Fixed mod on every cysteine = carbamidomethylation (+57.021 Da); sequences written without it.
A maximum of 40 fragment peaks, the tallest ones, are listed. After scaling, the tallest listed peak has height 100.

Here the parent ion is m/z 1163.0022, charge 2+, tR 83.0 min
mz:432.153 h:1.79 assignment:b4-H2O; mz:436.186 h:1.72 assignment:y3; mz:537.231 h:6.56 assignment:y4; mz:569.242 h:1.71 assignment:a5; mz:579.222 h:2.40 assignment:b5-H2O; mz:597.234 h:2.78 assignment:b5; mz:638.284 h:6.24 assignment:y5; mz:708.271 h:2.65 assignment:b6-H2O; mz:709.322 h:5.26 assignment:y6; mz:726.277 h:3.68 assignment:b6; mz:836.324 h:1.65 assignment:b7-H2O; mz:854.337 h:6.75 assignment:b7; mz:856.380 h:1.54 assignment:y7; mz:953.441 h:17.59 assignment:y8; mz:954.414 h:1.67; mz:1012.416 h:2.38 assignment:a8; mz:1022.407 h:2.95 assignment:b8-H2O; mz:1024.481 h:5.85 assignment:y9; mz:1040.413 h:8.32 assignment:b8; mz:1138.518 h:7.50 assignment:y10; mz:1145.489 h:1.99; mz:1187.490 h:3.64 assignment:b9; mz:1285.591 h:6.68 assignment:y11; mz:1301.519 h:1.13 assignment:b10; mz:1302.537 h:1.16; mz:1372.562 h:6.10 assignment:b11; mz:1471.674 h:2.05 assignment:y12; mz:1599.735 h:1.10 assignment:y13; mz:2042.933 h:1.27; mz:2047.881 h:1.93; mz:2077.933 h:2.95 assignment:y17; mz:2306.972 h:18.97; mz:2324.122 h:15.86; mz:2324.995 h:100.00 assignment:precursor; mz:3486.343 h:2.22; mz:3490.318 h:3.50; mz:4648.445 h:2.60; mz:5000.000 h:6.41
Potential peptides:
1) SCTTFEQWFNAPFATTCEK, probability 0.99
Share of listed intensity explained: 79%; Backbone bonds with an ion: 13 of 18; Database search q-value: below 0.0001

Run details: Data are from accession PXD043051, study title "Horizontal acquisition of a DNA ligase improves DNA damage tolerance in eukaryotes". Sampled organism(s): Adineta vaga. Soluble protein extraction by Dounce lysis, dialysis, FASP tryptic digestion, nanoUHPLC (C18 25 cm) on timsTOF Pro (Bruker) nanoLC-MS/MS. Sample conditions: material: whole animal soluble protein extract. The enzyme used for digestion was trypsin. Instrument of acquisition: timsTOF Pro.